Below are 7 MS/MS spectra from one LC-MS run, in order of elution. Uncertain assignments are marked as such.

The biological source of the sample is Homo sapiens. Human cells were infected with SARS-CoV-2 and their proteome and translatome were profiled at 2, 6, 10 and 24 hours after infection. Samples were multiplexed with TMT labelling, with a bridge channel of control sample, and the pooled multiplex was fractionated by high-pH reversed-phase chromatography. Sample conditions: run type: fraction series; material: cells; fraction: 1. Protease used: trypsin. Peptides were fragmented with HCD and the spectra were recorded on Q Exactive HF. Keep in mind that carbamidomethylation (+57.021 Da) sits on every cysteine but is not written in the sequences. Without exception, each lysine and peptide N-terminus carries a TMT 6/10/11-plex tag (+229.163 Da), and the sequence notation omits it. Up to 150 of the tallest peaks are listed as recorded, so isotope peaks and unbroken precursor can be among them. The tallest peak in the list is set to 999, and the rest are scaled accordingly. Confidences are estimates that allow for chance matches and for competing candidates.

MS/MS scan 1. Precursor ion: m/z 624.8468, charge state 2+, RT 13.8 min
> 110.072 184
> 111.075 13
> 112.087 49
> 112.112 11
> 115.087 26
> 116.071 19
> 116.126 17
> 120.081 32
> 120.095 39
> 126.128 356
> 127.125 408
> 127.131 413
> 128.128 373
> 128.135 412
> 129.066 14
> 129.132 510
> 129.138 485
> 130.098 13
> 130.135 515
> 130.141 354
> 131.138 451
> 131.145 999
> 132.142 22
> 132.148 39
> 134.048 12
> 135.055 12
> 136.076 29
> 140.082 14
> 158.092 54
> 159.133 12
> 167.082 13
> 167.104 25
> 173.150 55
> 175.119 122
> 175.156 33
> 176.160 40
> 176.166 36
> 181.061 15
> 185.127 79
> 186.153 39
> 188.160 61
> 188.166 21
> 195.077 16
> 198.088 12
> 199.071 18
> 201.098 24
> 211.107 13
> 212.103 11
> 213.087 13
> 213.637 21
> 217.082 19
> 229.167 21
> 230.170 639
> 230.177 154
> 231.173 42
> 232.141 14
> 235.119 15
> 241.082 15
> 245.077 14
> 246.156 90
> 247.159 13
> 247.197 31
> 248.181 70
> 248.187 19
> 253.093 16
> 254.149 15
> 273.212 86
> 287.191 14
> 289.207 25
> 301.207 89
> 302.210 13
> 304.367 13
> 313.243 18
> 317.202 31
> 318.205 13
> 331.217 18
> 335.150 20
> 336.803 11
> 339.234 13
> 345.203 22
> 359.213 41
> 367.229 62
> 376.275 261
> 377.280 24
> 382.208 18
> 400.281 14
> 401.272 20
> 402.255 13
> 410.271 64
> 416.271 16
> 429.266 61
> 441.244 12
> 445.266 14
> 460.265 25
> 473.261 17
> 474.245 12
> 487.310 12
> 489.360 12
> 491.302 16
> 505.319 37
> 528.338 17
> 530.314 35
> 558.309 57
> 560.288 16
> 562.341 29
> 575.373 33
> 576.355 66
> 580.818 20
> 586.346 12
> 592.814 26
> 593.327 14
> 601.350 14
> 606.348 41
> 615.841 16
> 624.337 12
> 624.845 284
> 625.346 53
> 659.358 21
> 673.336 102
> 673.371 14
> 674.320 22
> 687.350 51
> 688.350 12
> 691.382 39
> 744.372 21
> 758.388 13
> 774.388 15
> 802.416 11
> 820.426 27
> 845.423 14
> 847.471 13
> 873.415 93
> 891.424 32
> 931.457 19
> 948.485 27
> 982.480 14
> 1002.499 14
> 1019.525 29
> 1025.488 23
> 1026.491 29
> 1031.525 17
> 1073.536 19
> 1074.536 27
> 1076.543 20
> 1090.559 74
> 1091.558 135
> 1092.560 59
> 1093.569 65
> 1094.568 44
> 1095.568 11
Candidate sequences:
- AQEDAEK [very likely]
Modifications: only the fixed ones
Calculated monoisotopic mass: 1247.6763 Da
Order not shown by the fragments: none
Assigned peaks: 126.128 = reporter | 127.125 = reporter | 127.131 = reporter | 128.128 = reporter | 128.135 = reporter | 129.132 = reporter | 129.138 = reporter | 130.135 = reporter | 130.141 = reporter | 131.138 = reporter | 131.145 = reporter | 132.142 = reporter iso1 | 132.148 = reporter iso1 | 230.170 = intact tag | 231.173 = intact tag iso1 | 273.212 = a1 | 301.207 = b1 | 302.210 = b1 iso1 | 376.275 = y1 | 377.280 = y1 iso1 | 401.272 = a2 | 429.266 = b2 | 487.310 = y2-H2O | 505.319 = y2 | 530.314 = a3 | 558.309 = b3 | 576.355 = y3 | 615.841 = prec-H2O 2+ | 624.845 = prec 2+ | 625.346 = prec 2+ iso1 | 673.336 = b4 | 673.371 = y4-H2O | 691.382 = y4 | 744.372 = b5 | 802.416 = y5-H2O | 820.426 = y5 | 845.423 = a6 | 873.415 = b6 | 931.457 = y6-NH3 | 948.485 = y6

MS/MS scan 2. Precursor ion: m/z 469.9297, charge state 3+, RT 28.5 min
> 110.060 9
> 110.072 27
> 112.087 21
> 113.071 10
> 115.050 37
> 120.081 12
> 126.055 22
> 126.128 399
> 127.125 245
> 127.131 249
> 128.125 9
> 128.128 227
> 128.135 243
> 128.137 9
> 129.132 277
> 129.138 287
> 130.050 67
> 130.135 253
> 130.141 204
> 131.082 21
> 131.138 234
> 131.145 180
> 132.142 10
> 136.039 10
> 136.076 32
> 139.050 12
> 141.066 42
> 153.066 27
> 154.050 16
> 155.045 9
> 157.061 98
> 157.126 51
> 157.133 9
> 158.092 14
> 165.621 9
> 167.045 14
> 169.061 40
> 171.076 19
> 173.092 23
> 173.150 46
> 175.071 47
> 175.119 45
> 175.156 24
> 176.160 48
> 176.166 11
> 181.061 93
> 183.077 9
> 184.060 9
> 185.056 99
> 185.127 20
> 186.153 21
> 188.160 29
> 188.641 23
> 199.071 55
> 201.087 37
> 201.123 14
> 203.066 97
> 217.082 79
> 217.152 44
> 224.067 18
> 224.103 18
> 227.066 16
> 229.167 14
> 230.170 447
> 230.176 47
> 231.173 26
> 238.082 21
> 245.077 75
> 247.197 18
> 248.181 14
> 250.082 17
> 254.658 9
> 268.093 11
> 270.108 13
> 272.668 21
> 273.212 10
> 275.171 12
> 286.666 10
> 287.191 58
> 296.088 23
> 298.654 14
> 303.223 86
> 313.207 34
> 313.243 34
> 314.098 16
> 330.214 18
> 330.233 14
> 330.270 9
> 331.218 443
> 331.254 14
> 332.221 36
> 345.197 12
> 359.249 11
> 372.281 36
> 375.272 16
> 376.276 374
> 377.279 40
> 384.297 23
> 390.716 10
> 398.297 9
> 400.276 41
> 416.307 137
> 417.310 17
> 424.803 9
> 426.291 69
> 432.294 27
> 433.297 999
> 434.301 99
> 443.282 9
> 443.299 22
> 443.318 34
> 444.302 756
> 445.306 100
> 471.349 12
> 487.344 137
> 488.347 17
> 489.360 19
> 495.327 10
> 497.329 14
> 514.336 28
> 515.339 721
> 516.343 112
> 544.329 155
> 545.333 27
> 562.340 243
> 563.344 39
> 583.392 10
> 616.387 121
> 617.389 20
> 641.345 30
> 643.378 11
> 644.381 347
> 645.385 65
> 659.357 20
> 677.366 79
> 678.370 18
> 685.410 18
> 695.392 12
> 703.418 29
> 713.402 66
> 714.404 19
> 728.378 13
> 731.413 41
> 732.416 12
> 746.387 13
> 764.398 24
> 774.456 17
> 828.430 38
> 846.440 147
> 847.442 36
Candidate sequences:
- TLAESDEGK [near certain]
Modifications: only the fixed ones
Calculated monoisotopic mass: 1406.7659 Da
Protein match: Nuclear cap-binding protein subunit 1 (NCBP1, Q09161)
Residues: 575-583
Protein's organism: Homo sapiens
Order not shown by the fragments: none
Assigned peaks: 126.128 = reporter | 127.125 = reporter | 127.131 = reporter | 128.125 = reporter | 128.128 = reporter | 128.135 = reporter | 128.137 = reporter | 129.132 = reporter | 129.138 = reporter | 130.135 = reporter | 130.141 = reporter | 131.138 = reporter | 131.145 = reporter | 132.142 = reporter iso1 | 157.133 = int(LA-CO) | 173.092 = int(AE-CO) | 175.071 = int(SD-CO) | 183.077 = int(AE-H2O) | 185.056 = int(SD-H2O) | 185.127 = int(LA) | 188.641 = y1 2+ | 199.071 = int(ES-H2O) | 201.087 = int(AE) | 203.066 = int(SD) | 217.082 = int(ES) | 217.152 = y2 2+ | 227.066 = int(DE-H2O) | 230.170 = intact tag | 231.173 = intact tag iso1 | 245.077 = int(DE) | 272.668 = y3-H2O 2+ | 303.223 = a1 | 331.218 = b1 | 332.221 = b1 iso1 | 359.249 = y1-NH3 | 376.276 = y1 | 377.279 = y1 iso1 | 416.307 = a2 | 417.310 = a2 iso1 | 426.291 = b2-H2O | 433.297 = y2 | 434.301 = y2 iso1 | 444.302 = b2 | 445.306 = b2 iso1 | 487.344 = a3 | 488.347 = a3 iso1 | 497.329 = b3-H2O | 515.339 = b3 | 516.343 = b3 iso1 | 544.329 = y3-H2O | 545.333 = y3-H2O iso1 | 562.340 = y3 | 563.344 = y3 iso1 | 616.387 = a4 | 617.389 = a4 iso1 | 644.381 = b4 | 645.385 = b4 iso1 | 659.357 = y4-H2O | 677.366 = y4 | 678.370 = y4 iso1 | 703.418 = a5 | 713.402 = b5-H2O | 714.404 = b5-H2O iso1 | 731.413 = b5 | 732.416 = b5 iso1 | 746.387 = y5-H2O | 764.398 = y5 | 828.430 = b6-H2O | 846.440 = b6 | 847.442 = b6 iso1

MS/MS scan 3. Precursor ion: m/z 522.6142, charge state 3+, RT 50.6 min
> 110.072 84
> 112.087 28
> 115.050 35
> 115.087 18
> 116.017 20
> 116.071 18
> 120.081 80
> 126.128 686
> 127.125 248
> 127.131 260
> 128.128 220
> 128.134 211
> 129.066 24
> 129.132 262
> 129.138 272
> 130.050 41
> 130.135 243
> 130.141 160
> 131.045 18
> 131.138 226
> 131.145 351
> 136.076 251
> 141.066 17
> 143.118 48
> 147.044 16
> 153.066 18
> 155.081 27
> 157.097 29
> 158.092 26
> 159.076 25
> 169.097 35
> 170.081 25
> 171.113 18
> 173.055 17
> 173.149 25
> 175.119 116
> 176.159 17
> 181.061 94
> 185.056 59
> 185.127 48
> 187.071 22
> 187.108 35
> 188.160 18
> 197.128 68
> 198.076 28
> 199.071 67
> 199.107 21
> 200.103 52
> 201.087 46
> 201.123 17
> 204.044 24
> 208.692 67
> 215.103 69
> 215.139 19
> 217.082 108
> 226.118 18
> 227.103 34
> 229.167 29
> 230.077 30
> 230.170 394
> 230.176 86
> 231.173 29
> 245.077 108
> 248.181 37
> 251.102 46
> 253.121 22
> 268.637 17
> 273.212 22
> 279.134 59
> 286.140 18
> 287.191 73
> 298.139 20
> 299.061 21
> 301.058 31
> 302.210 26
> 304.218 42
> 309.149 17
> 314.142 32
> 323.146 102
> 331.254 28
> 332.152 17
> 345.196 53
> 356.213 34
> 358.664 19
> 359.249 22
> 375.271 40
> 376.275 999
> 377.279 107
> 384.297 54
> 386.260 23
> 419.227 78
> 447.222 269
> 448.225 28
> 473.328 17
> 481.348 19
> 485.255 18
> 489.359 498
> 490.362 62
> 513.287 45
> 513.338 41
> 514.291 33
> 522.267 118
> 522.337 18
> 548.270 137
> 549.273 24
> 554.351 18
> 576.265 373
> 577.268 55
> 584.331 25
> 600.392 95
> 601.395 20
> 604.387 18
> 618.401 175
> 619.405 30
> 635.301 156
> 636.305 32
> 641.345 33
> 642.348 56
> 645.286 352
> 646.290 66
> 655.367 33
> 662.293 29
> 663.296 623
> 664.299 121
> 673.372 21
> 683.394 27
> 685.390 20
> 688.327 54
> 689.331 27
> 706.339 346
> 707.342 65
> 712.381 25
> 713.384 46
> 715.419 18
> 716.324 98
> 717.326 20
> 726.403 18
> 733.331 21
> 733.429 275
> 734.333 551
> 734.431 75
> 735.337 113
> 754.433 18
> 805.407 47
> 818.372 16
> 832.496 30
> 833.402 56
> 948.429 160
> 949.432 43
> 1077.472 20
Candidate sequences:
- GCESAVDELK [near certain]
Modifications: only the fixed ones
Calculated monoisotopic mass: 1564.8173 Da
Protein match: Shootin-1 (SHTN1, A0MZ66)
Residues: 441-450
Protein's organism: Homo sapiens
Order not shown by the fragments: none
Assigned peaks: 126.128 = reporter | 127.125 = reporter | 127.131 = reporter | 128.128 = reporter | 128.134 = reporter | 129.132 = reporter | 129.138 = reporter | 130.135 = reporter | 130.141 = reporter | 131.138 = reporter | 131.145 = reporter | 141.066 = int(SA-H2O) | 143.118 = int(AV-CO) | 159.076 = int(SA) | 171.113 = int(AV) | 187.108 = int(VD-CO) | 199.071 = int(ES-H2O) | 215.103 = int(VD) | 217.082 = int(ES) | 230.170 = intact tag | 231.173 = intact tag iso1 | 245.077 = int(DE) | 286.140 = int(AVD) | 287.191 = b1 | 359.249 = y1-NH3 | 376.275 = y1 | 377.279 = y1 iso1 | 419.227 = a2 | 447.222 = b2 | 448.225 = b2 iso1 | 489.359 = y2 | 490.362 = y2 iso1 | 548.270 = a3 | 549.273 = a3 iso1 | 576.265 = b3 | 577.268 = b3 iso1 | 600.392 = y3-H2O | 601.395 = y3-H2O iso1 | 618.401 = y3 | 619.405 = y3 iso1 | 635.301 = a4 | 636.305 = a4 iso1 | 645.286 = b4-H2O | 646.290 = b4-H2O iso1 | 663.296 = b4 | 664.299 = b4 iso1 | 706.339 = a5 | 707.342 = a5 iso1 | 715.419 = y4-H2O | 716.324 = b5-H2O | 717.326 = b5-H2O iso1 | 733.429 = y4 | 734.333 = b5 | 734.431 = y4 iso1 | 735.337 = b5 iso1 | 805.407 = a6 | 832.496 = y5 | 833.402 = b6 | 948.429 = b7 | 949.432 = b7 iso1 | 1077.472 = b8

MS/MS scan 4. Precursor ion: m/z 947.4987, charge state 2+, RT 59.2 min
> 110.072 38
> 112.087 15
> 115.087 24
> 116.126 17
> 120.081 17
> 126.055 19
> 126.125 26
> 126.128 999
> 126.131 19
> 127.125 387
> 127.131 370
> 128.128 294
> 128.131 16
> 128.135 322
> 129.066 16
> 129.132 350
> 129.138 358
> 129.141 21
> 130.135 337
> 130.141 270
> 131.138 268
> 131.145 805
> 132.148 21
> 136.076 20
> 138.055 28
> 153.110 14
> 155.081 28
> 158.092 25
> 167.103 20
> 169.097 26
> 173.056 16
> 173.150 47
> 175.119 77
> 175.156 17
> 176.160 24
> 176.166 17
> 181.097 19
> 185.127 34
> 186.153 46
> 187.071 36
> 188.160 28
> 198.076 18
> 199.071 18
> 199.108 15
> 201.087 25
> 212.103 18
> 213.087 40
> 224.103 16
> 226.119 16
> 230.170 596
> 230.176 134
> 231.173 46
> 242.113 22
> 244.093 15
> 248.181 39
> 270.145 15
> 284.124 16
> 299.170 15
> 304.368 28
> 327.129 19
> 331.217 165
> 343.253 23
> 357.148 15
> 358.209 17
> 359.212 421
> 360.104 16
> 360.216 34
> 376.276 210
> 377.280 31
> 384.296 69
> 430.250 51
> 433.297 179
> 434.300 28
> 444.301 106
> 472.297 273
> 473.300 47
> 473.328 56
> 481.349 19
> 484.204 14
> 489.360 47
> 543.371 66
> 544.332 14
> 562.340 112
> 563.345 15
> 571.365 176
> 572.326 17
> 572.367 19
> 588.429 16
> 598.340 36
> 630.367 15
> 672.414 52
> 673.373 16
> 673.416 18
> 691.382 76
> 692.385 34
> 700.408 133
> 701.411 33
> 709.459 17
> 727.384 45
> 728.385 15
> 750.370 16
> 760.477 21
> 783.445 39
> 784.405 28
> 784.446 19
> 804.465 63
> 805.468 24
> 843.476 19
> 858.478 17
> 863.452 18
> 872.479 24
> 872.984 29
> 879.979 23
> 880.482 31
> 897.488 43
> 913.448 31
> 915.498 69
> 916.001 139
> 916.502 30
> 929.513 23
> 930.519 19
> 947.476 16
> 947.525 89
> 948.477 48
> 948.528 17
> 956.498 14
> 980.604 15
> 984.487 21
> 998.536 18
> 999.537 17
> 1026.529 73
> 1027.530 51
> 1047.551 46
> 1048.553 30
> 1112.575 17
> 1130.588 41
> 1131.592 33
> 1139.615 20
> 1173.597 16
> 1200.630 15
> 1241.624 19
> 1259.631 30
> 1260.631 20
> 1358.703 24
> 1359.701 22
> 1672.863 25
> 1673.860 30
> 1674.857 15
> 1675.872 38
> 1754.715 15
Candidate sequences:
- EIVEM(ox)NEIEEGK [near certain]
Modifications: oxidation on M5
Calculated monoisotopic mass: 1892.9807 Da
Protein match: STE20-like serine/threonine-protein kinase (SLK, Q9H2G2)
Residues: 604-615
Protein's organism: Homo sapiens
Order not shown by the fragments: N6-E7
Assigned peaks: 126.125 = reporter | 126.128 = reporter | 126.131 = reporter | 127.125 = reporter | 127.131 = reporter | 128.128 = reporter | 128.131 = reporter | 128.135 = reporter | 129.132 = reporter | 129.138 = reporter | 129.141 = reporter | 130.135 = reporter | 130.141 = reporter | 131.138 = reporter | 131.145 = reporter | 132.148 = reporter iso1 | 187.071 = int(EG) | 230.170 = intact tag | 231.173 = intact tag iso1 | 244.093 = int(NE) | 331.217 = a1 | 359.212 = b1 | 360.216 = b1 iso1 | 376.276 = y1 | 377.280 = y1 iso1 | 433.297 = y2 | 434.300 = y2 iso1 | 444.301 = a2 | 472.297 = b2 | 473.300 = b2 iso1 | 543.371 = a3 | 544.332 = y3-H2O | 562.340 = y3 | 563.345 = y3 iso1 | 571.365 = b3 | 572.367 = b3 iso1 | 672.414 = a4 | 673.373 = y4-H2O | 673.416 = a4 iso1 | 691.382 = y4 | 692.385 = y4 iso1 | 700.408 = b4 | 701.411 = b4 iso1 | 783.445 = b5-CH4SO | 784.446 = b5-CH4SO iso1 | 804.465 = y5 | 805.468 = y5 iso1 | 897.488 = b6-CH4SO | 915.498 = y6-H2O | 916.502 = y6-H2O iso1 | 1026.529 = b7-CH4SO | 1027.530 = b7-CH4SO iso1 | 1047.551 = y7 | 1048.553 = y7 iso1 | 1130.588 = y8-CH4SO | 1131.592 = y8-CH4SO iso1 | 1139.615 = b8-CH4SO | 1259.631 = y9-CH4SO | 1260.631 = y9-CH4SO iso1 | 1358.703 = y10-CH4SO | 1359.701 = y10-CH4SO iso1

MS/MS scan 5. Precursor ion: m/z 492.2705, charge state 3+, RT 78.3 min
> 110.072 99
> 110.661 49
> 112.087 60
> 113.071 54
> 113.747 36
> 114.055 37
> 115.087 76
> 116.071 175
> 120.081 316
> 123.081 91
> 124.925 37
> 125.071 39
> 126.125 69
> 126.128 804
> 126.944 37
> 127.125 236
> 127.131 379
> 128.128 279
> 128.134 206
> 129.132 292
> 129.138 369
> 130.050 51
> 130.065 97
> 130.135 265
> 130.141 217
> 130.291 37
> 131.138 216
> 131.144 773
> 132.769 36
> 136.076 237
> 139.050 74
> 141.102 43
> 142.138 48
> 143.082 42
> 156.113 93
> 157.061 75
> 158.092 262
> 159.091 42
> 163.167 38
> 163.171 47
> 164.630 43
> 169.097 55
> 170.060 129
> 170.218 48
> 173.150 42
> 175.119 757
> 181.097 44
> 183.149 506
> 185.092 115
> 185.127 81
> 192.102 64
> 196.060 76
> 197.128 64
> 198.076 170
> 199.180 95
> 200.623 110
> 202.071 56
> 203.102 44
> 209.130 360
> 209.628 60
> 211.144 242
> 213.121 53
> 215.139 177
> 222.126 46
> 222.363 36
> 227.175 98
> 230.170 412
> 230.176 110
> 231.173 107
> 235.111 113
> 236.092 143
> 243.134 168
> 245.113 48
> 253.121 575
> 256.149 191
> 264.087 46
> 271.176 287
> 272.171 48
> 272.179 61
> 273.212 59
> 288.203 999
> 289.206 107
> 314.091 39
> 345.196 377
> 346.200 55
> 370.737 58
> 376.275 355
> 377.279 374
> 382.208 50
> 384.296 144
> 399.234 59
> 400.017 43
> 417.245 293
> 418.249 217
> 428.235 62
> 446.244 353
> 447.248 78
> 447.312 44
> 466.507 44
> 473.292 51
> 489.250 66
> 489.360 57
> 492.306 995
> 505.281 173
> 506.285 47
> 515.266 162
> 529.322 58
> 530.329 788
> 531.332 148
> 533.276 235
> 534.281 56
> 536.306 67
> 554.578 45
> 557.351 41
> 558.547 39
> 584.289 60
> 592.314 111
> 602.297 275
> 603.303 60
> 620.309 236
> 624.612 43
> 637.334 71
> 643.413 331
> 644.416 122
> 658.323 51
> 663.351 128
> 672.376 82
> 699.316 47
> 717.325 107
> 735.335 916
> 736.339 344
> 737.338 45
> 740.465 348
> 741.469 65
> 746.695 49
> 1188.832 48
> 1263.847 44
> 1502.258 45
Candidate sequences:
- DTSSDPLLELR [near certain]
Modifications: only the fixed ones
Calculated monoisotopic mass: 1473.7878 Da
Protein match: WD repeat-containing protein 74 (WDR74, Q6RFH5)
Residues: 118-128
Protein's organism: Homo sapiens
Order not shown by the fragments: none
Assigned peaks: 112.087 = imm. R-NH3 | 126.125 = reporter | 126.128 = reporter | 127.125 = reporter | 127.131 = reporter | 128.128 = reporter | 128.134 = reporter | 129.132 = reporter | 129.138 = reporter | 130.135 = reporter | 130.141 = reporter | 131.138 = reporter | 131.144 = reporter | 158.092 = y1-NH3 | 175.119 = y1 | 183.149 = int(PL-CO) | 199.180 = int(LL-CO) | 211.144 = int(PL) | 215.139 = int(LE-CO) | 227.175 = int(LL) | 230.170 = intact tag | 231.173 = intact tag iso1 | 243.134 = int(LE) | 271.176 = y2-NH3 | 272.179 = y2-NH3 iso1 | 288.203 = y2 | 289.206 = y2 iso1 | 345.196 = b1 | 346.200 = b1 iso1 | 370.737 = y6 2+ | 399.234 = y3-H2O | 417.245 = y3 | 428.235 = b2-H2O | 446.244 = b2 | 447.248 = b2 iso1 | 505.281 = a3 | 506.285 = a3 iso1 | 515.266 = b3-H2O | 530.329 = y4 | 531.332 = y4 iso1 | 533.276 = b3 | 534.281 = b3 iso1 | 592.314 = a4 | 602.297 = b4-H2O | 603.303 = b4-H2O iso1 | 620.309 = b4 | 643.413 = y5 | 644.416 = y5 iso1 | 717.325 = b5-H2O | 735.335 = b5 | 736.339 = b5 iso1 | 737.338 = b5 iso2 | 740.465 = y6 | 741.469 = y6 iso1

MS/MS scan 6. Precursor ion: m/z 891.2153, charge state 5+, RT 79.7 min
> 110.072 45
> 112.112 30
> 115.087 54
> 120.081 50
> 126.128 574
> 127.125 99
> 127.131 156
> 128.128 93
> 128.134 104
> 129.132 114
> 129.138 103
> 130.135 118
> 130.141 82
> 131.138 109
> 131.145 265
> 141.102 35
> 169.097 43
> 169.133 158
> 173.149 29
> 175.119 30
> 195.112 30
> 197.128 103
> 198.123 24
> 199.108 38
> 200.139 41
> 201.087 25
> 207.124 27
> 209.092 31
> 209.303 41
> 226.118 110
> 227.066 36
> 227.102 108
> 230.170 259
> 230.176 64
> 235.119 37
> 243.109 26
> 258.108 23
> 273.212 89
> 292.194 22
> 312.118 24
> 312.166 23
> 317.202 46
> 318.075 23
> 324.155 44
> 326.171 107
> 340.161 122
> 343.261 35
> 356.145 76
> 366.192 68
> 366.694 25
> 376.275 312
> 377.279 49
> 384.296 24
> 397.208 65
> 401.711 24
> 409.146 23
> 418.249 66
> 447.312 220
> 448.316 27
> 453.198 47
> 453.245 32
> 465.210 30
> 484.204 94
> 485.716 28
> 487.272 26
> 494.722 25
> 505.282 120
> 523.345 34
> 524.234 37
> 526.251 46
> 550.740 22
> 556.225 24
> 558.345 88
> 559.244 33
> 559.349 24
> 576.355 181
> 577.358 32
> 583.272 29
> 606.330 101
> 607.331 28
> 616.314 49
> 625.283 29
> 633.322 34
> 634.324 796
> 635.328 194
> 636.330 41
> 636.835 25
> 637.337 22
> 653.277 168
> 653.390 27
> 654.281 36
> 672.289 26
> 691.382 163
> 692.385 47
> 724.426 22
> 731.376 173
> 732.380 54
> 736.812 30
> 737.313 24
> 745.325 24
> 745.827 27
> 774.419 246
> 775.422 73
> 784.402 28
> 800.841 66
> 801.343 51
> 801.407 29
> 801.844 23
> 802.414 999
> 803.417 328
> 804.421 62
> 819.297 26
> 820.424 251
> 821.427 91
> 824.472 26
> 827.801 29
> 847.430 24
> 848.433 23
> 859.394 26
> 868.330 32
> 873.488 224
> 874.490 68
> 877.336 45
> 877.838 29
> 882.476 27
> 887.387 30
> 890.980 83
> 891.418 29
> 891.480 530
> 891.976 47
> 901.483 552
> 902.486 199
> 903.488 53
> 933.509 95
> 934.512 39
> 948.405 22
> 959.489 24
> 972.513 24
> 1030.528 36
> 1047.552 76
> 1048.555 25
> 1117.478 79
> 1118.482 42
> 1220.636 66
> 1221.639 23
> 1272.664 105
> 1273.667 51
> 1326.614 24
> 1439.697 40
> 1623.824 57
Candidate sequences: none found

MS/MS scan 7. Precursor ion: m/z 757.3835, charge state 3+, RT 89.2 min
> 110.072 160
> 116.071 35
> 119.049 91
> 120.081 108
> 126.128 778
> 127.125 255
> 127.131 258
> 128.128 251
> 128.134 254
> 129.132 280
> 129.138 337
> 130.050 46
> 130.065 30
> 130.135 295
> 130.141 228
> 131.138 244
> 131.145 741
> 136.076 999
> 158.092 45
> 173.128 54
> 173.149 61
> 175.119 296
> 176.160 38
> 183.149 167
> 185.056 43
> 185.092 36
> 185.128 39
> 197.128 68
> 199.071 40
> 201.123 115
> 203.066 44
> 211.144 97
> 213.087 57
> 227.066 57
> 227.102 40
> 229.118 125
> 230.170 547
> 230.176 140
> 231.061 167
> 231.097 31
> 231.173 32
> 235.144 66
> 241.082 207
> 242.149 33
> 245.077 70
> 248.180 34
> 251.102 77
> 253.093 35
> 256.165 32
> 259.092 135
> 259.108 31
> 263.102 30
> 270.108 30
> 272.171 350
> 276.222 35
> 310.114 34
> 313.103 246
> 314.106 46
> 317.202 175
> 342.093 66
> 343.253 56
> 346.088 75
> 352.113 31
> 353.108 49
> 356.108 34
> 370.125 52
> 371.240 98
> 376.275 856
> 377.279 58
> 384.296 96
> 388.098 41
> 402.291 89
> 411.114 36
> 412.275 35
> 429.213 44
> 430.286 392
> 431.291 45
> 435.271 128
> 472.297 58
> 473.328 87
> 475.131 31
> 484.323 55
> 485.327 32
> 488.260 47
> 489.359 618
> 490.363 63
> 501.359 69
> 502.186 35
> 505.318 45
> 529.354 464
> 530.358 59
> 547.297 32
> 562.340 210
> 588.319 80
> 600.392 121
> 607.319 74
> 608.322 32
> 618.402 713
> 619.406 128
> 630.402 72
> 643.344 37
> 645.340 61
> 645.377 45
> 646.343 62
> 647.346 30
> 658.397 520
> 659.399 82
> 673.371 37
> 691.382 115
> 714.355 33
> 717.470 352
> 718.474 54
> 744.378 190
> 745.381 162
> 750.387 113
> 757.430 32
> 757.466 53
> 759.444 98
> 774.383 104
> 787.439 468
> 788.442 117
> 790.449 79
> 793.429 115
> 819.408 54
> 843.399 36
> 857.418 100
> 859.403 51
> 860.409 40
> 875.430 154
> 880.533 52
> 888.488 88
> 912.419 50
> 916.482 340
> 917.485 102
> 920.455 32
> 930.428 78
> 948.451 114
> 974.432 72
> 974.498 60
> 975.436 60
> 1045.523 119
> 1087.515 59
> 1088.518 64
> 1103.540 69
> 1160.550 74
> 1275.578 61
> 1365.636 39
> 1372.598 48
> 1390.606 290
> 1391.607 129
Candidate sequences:
- SIVEEEEDDDYVELK [near certain]
Modifications: only the fixed ones
Calculated monoisotopic mass: 2269.1255 Da
Protein match: Lipopolysaccharide-responsive and beige-like anchor protein (LRBA, P50851)
Residues: 1100-1114
Protein's organism: Homo sapiens
Order not shown by the fragments: none
Assigned peaks: 126.128 = reporter | 127.125 = reporter | 127.131 = reporter | 128.128 = reporter | 128.134 = reporter | 129.132 = reporter | 129.138 = reporter | 130.135 = reporter | 130.141 = reporter | 131.138 = reporter | 131.145 = reporter | 136.076 = imm. Y | 201.123 = int(VE-CO) | 203.066 = int(DD-CO) | 227.066 = int(ED-H2O) | 229.118 = int(VE) | 230.170 = intact tag | 231.061 = int(DD) | 231.097 = int(EE-CO) | 241.082 = int(EE-H2O) | 245.077 = int(ED) | 259.092 = int(EE) | 317.202 = b1 | 346.088 = int(DDD) | 376.275 = y1 | 377.279 = y1 iso1 | 402.291 = a2 | 412.275 = b2-H2O | 430.286 = b2 | 431.291 = b2 iso1 | 475.131 = int(EDDD) | 489.359 = y2 | 490.363 = y2 iso1 | 501.359 = a3 | 529.354 = b3 | 530.358 = b3 iso1 | 600.392 = y3-H2O | 618.402 = y3 | 619.406 = y3 iso1 | 630.402 = a4 | 658.397 = b4 | 659.399 = b4 iso1 | 717.470 = y4 | 718.474 = y4 iso1 | 759.444 = a5 | 787.439 = b5 | 788.442 = b5 iso1 | 880.533 = y5 | 888.488 = a6 | 912.419 = y13-NH3 2+ | 916.482 = b6 | 917.485 = b6 iso1 | 1045.523 = b7 | 1160.550 = b8 | 1275.578 = b9 | 1372.598 = b10-H2O | 1390.606 = b10 | 1391.607 = b10 iso1